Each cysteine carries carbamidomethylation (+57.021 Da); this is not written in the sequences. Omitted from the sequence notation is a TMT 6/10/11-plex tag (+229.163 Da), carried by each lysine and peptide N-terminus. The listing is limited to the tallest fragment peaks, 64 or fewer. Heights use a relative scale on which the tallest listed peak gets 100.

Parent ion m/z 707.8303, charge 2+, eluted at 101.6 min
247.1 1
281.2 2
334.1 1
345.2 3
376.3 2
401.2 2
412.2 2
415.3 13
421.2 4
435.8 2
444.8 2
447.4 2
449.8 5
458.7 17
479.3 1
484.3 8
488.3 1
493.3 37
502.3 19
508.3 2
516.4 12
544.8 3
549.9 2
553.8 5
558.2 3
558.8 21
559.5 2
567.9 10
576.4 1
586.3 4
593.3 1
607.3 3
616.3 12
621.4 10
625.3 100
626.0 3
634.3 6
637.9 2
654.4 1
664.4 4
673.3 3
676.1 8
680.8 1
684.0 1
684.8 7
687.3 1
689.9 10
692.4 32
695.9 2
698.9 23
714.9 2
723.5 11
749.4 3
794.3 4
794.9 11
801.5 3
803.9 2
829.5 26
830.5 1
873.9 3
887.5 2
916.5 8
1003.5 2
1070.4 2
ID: DYLAHSSMDF - 0.99
PTMs: only the fixed ones; Monoisotopic mass: 1413.6438 Da; Mass error: +1.6 ppm; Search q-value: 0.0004; Protein: Probable ATP-dependent RNA helicase DDX41 (DDX41, Q9UJV9); Stretches of unproven order: none
Peak labels: {"y2": 281.2, "b1": 345.2, "y3": 412.2, "b5^2": 415.3, "b6^2": 458.7, "b7-H2O^2": 493.3, "b7^2": 502.3, "b2": 508.3, "b8^2": 567.9, "y5": 586.3, "b3": 621.4, "b9^2": 625.3, "a4": 664.4, "b4": 692.4, "precursor-H2O^2": 698.9, "y6": 723.5, "y7": 794.3, "a5": 801.5, "b5": 829.5, "b5+i": 830.5, "b6": 916.5, "b7": 1003.5, "y9": 1070.4}

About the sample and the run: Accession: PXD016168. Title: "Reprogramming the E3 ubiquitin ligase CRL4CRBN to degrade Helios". Sample from Homo sapiens. Experimental condition: run type: fraction series; strain: Jurkat; material: cells; health: T-cell acute lymphoblastic leukemia cell line; time: 4 hours; tmt channels: vehicle (DMSO) x3, ALV1 1 µM, ALV2 1 µM; fraction: 7. The digest was prepared with trypsin. Spectra from Orbitrap Fusion Lumos, fragmentation method CID. Fragment masses are of low resolution, good to about 0.5 m/z.